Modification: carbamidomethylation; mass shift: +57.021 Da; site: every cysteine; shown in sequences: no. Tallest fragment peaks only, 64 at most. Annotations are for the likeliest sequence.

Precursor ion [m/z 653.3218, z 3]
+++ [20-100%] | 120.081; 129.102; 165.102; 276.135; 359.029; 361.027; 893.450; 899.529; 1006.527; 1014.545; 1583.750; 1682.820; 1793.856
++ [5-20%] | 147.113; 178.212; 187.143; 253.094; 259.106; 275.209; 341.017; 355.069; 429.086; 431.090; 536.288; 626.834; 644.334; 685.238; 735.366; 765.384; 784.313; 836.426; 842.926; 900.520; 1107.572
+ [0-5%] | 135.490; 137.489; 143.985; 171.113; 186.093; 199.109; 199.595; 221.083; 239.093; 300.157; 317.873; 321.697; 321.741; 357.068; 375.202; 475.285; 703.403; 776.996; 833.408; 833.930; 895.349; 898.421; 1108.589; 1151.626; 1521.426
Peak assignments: 1682.820 [y15], 120.081 [immonium F], 1583.750 [y14], 276.135 [b2], 899.529 [y8], 1793.856 [b16-H2O], 129.102 [y1-H2O], 1014.545 [y9], 259.106 [b2-NH3], 147.113 [y1], 626.834 [y11++], 275.209 [y2], 253.094 [internal HD], 703.403 [y6], 1151.626 [y10], 300.157 [internal VEA], 833.408 [y15-NH3++], 475.285 [y4], 375.202 [b3]
Best hit: FQVDSETHDPVEVEAKK, 99%
PTMs: none; Calculated monoisotopic mass: 1956.9429 Da; Error: +0.3 ppm; Share of listed intensity explained: 50%; Species: Trichoplusia ni; Precursor neutral mass: 1956.944 Da; Residues the ladder does not order: F1-Q2, D4-E6, P10-V11, E12-V13, E14-A15

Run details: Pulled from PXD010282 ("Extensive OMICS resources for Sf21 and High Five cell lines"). Species in the dataset: Spodoptera frugiperda and Trichoplusia ni. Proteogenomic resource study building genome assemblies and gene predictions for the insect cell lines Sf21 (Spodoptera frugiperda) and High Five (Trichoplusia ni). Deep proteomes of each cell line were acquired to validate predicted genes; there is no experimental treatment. The sample: strain: High Five; material: cells; extract: tryptic peptides, high pH reversed-phase prefractionated; method: MaxQuant Andromeda peak list, HCD FTMS. The peptides result from digestion with trypsin. Processing: isotope clusters collapsed and converted to charge 1; other peaks left as measured.